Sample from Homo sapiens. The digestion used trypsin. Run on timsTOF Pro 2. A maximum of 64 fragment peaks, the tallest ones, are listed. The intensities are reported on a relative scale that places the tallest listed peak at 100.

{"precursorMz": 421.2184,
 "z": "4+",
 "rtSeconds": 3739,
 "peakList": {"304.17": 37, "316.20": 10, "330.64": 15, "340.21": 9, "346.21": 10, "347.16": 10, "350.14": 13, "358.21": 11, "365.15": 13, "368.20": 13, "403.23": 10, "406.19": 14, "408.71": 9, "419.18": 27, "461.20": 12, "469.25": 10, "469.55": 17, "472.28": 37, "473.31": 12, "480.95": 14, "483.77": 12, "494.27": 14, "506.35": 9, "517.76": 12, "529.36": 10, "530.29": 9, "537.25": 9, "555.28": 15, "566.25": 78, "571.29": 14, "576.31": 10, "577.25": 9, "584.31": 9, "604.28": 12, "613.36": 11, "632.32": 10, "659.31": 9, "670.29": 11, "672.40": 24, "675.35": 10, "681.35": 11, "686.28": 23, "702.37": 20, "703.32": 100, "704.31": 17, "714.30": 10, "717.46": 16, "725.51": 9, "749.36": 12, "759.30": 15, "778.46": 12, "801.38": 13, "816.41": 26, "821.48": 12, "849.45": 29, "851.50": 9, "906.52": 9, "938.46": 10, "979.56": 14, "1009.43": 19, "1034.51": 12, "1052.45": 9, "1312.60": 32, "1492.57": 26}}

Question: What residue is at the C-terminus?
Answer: Arginine, R.

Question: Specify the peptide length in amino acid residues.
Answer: Residue count: 13.

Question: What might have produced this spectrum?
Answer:
#1 KLKDYAFIHFDER (99%)

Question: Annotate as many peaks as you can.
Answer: {"304.17": "y(2)", "419.18": "y(3)", "566.25": "y(4)", "703.32": "y(5)", "816.41": "y(6)", "408.71": "y(6)^2", "1034.51": "y(8)", "517.76": "y(8)^2", "1312.60": "y(10)", "979.56": "b(8)", "686.28": "y(5)-17", "702.37": "b(6)-17", "849.45": "b(7)-17", "681.35": "b(11)-17^2", "350.14": "int. DYA"}